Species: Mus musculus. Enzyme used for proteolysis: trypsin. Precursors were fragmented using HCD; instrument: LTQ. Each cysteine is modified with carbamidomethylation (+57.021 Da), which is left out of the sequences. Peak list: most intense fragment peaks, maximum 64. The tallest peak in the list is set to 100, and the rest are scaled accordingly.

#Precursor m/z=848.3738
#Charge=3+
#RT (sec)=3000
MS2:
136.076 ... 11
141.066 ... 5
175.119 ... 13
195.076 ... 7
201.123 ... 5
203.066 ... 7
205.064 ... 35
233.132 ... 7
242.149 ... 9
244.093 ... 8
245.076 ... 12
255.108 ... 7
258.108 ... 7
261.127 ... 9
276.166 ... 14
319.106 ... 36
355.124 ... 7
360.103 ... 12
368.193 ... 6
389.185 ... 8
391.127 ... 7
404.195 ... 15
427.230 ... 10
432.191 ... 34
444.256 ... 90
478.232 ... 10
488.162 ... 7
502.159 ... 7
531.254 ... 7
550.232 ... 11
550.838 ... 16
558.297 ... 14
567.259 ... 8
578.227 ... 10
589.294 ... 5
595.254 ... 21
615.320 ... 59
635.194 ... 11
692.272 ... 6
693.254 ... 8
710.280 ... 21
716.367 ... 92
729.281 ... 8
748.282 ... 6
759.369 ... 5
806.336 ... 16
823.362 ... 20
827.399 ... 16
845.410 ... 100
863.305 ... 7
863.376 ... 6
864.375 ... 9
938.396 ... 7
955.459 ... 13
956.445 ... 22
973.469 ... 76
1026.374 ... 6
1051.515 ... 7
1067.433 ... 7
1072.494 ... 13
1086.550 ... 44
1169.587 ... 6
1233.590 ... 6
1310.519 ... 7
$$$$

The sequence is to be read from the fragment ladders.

Precursor (3+) at m/z 848.3738: neutral mass 2542.100 Da.

y series, read from the C-terminus, starting from water plus a proton (19.018):
y1 175.119: +156.101 = R
y2 276.166: +101.047 = T
y4 444.256: +168.090 = possibly A + P
y5 558.297: +114.041 = N
y6 615.320: +57.023 = G
y7 716.367: +101.047 = T
y8 845.410: +129.043 = E
y9 973.469: +128.059 = Q
y10 1086.550: +113.081 = L/I
y11 1233.590: +147.040 = M(+15.99)
Last y ion to MH+: 1309.52 = a gap, not read here

b ladder, read from the N-terminal end, beginning with a proton (1.007):
b2 205.064: +204.057 = possibly G + M(+15.99)
b3 319.106: +114.042 = N
b4 432.191: +113.085 = L/I
b5 595.254: +163.063 = Y
b6 710.280: +115.026 = D
b7 823.362: +113.082 = L/I
b8 938.396: +115.034 = D
b9 1067.433: +129.037 = E
b11 1310.519: +243.086 = possibly D + Q, or E + N, or G + W

What the steps support is [gap 204.057]NLYDLDE[gap 243.086]M[Oxidation]LQETGN[gap 168.090]TR; they leave the rest open. Each L may be isoleucine.

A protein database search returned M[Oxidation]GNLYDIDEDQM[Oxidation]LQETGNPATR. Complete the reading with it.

Gap 204.057 -> M[Oxidation]G (204.057)
Gap 243.086 -> DQ (243.086)
Gap 168.090 -> PA (168.090)
The peptide's calculated mass is 2542.095 Da.

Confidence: 99%
Labelled peaks:
- Imm-Y, 136.076
- b2-CH4SO+, 141.066
- y1+, 175.119
- b2+, 205.064
- internal M[Oxidation]L-CO, 233.132
- internal LQ, 242.149
- internal DQ, 244.093
- internal DE, 245.076
- b3-CH4SO+, 255.108
- internal QE, 258.108
- internal M[Oxidation]L, 261.127
- y2+, 276.166
- b3+, 319.106
- internal DED, 360.103
- b4-CH4SO+, 368.193
- internal QM[Oxidation]L, 389.185
- internal DQM[Oxidation], 391.127
- a4+, 404.195
- y4-NH3+, 427.230
- b4+, 432.191
- y4+, 444.256
- y9-H2O++, 478.232
- internal DEDQ, 488.162
- b5-CH4SO+, 531.254
- y5+, 558.297
- a5+, 567.259
- b5-NH3+, 578.227
- b5+, 595.254
- y6+, 615.320
- b6-H2O+, 692.272
- b6-NH3+, 693.254
- b6+, 710.280
- y7+, 716.367
- b7-CH4SO+, 759.369
- b7-NH3+, 806.336
- b7+, 823.362
- y8-H2O+, 827.399
- y8+, 845.410
- b8+, 938.396
- y9-H2O+, 955.459
- y9-NH3+, 956.445
- y9+, 973.469
- b9+, 1067.433
- y10+, 1086.550
- y11-CH4SO+, 1169.587
- y11+, 1233.590
- b11+, 1310.519